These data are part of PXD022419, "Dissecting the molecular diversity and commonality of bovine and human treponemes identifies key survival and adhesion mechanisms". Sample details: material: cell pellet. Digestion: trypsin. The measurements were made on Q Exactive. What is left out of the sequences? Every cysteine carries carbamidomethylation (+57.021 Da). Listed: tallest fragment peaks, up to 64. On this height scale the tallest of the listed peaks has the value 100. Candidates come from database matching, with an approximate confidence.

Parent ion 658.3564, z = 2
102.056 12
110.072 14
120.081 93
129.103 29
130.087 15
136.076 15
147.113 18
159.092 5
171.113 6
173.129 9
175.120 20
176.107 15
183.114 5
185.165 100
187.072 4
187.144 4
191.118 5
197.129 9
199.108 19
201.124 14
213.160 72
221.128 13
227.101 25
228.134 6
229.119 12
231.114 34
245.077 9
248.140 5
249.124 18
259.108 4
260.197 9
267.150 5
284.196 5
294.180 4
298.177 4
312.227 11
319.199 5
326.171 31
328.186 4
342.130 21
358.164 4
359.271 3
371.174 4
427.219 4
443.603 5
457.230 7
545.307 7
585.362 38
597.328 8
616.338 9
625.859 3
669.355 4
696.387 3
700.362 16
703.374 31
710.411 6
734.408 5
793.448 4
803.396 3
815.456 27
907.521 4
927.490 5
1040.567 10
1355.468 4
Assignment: QFLNLPDEIAR, 0.90
Mods: none | Theoretical neutral mass: 1314.6932 Da | Mass error: +3.8 ppm | Intensity explained: 19% | Cleavages seen: 4 of 10 | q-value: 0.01 | From protein: Uncharacterized protein (HMPREF9195_00237, A0AA87NRR2) | Location: 221-231 | Precursor neutral mass: 1314.698 Da | Residues whose order the peaks leave open: Q1-F2, N4-L5, P6-A10
Peak identities:
| m/z | ion |
|---|---|
| 102.056 | imm(E) |
| 120.081 | imm(F) |
| 175.120 | y1 |
| 248.140 | a2 |
| 259.108 | b2-NH3 |
| 616.338 | b5 |
| 700.362 | y6 |
| 927.490 | y8 |
| 1040.567 | y9 |